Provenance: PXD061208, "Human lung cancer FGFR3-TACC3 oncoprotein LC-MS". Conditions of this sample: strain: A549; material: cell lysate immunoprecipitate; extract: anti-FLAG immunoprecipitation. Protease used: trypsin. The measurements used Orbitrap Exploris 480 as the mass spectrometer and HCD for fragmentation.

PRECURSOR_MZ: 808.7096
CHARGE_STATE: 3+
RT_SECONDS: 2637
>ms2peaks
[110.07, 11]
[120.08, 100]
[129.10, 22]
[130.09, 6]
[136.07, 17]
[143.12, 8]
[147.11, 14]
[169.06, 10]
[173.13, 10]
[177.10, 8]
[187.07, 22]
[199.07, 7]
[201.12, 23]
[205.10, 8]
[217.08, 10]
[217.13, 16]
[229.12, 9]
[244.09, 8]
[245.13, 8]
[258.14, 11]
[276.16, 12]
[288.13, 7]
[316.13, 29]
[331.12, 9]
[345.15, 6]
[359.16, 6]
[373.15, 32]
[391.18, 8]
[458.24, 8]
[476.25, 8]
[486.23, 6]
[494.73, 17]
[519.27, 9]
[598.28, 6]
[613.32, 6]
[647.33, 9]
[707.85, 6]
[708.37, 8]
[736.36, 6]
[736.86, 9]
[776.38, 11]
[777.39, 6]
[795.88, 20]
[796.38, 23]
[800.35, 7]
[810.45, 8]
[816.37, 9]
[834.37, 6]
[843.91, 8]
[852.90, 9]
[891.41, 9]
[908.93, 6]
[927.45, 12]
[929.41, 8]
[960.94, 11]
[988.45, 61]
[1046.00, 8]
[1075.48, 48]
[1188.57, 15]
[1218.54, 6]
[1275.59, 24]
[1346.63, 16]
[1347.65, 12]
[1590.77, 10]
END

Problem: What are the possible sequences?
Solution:
* EGFGLSENPFASLSPDEQKDEK 99%

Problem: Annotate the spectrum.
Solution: 120.08 is Imm-F | 129.10 is y1-H2O | 130.09 is y1-NH3 | 147.11 is y1 | 169.06 is b2-H2O | 173.13 is internal LS-CO | 177.10 is internal GF-CO | 187.07 is b2 | 199.07 is internal SE-H2O | 201.12 is internal LS | 205.10 is internal GF | 217.08 is internal SE | 217.13 is internal PF-CO | 244.09 is internal EN | 245.13 is internal PF | 258.14 is y2-H2O | 276.16 is y2 | 316.13 is b3-H2O | 331.12 is internal SEN | 373.15 is b4-H2O | 391.18 is y3 | 486.23 is b5-H2O | 494.73 is y8++ | 519.27 is y4 | 598.28 is internal PDEQK | 647.33 is y5 | 776.38 is y6 | 795.88 is y14++ | 796.38 is y14++ 13C | 816.37 is b8-H2O | 834.37 is b8 | 843.91 is y15-H2O++ | 852.90 is y15++ | 891.41 is y7 | 908.93 is y16-NH3++ | 960.94 is y17++ | 988.45 is y8 | 1046.00 is y19++ | 1075.48 is y9 | 1188.57 is y10 | 1218.54 is b12-H2O | 1275.59 is y11 | 1346.63 is y12 | 1590.77 is y14

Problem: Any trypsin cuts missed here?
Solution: It contains 1, located after K19.